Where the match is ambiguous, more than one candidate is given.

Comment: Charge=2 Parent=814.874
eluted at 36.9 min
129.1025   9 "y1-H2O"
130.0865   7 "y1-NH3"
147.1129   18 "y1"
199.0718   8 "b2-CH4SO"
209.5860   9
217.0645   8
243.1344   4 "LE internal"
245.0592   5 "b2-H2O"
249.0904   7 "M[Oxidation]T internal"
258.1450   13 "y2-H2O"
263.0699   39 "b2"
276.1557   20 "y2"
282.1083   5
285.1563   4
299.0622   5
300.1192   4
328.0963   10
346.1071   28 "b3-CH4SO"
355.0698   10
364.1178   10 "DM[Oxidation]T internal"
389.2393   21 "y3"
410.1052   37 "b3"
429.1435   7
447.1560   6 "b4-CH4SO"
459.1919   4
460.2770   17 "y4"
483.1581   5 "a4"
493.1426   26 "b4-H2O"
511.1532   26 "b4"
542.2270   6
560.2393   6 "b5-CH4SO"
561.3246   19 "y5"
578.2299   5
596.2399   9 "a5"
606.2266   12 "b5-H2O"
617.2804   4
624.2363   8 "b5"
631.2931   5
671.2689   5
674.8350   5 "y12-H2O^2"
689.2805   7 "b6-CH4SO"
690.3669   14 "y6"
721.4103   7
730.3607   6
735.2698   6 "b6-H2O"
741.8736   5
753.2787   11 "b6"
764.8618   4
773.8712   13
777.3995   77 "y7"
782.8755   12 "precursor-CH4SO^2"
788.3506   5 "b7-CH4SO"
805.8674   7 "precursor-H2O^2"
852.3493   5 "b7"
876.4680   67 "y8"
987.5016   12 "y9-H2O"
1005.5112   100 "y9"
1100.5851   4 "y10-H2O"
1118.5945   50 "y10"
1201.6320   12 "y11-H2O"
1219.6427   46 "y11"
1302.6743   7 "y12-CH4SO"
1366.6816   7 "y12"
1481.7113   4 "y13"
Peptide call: M[Oxidation]DM[Oxidation]TLEVSETALEK 99%
Modified residues: oxidation on M1 and oxidation on M3; Share of listed intensity explained: 87%; Backbone bonds with an ion: 13 of 13; Measured neutral mass: 1627.733 Da

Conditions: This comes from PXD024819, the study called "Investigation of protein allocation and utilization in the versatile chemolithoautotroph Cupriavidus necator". Biological source: Cupriavidus necator H16. Sample details: strain: H16 (DSM 428); genome: GCA_000009285.2; material: whole cells; setting: chemostat steady state; medium: minimal medium, ammonium limitation (fructose carbon source); dilution rate: 0.25 per hour. Proteins were cut into peptides with trypsin. The measurements used Q Exactive HF as the mass spectrometer and HCD for fragmentation.